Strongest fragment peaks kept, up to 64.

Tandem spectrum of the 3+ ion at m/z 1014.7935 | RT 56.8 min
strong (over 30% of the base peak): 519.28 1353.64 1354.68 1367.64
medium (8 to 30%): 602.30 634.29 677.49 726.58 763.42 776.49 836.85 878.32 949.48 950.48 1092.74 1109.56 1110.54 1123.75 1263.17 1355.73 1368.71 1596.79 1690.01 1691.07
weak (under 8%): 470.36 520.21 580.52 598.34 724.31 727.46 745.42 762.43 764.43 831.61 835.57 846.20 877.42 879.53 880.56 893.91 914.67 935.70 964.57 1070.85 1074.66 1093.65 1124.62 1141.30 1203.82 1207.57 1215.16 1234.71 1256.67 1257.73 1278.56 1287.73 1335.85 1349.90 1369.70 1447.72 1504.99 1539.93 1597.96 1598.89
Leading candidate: LVEKQQSTC(+57.02)KE(+14.02)TGWPFC(+57.02)ADEDWGEK - likely, 70% or LVEKQQSTC(+57.02)K(+14.02)ETGWPFC(+57.02)ADEDWGEK - long shot, 15%
Positional isomers that this scan does not fully resolve.
Measured neutral mass: 3041.359 Da
Assigned peaks for the first candidate: y11 = 1353.64; y11 M+1 = 1354.68; y4 = 519.28; y8 = 949.48; b14 M+1 = 1691.07; y9 = 1109.56; b6 = 726.58; b14 = 1690.01; y8 M+1 = 950.48; y6 = 763.42; y5 = 634.29; y13 = 1596.79; y7 = 878.32; y11^2 = 677.49; b10^2 = 602.30; y9 M+1 = 1110.54; b8 = 914.67; b5 = 598.34; y10 = 1256.67; y10 M+1 = 1257.73; y13 M+1 = 1597.96; y6 M+1 = 764.43; b5-18 = 580.52; y6-18 = 745.42; b9 = 1074.66; y4 M+1 = 520.21; b4 = 470.36; b6 M+1 = 727.46

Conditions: This one is from Ovis aries. Sample conditions: strain: Ile-de-France; material: granulosa cells from preovulatory follicles; fraction: gel band 3. Proteolytic enzyme: trypsin. Which instrument? LTQ Orbitrap Velos. The fragment scans are low resolution (about ±0.5 m/z).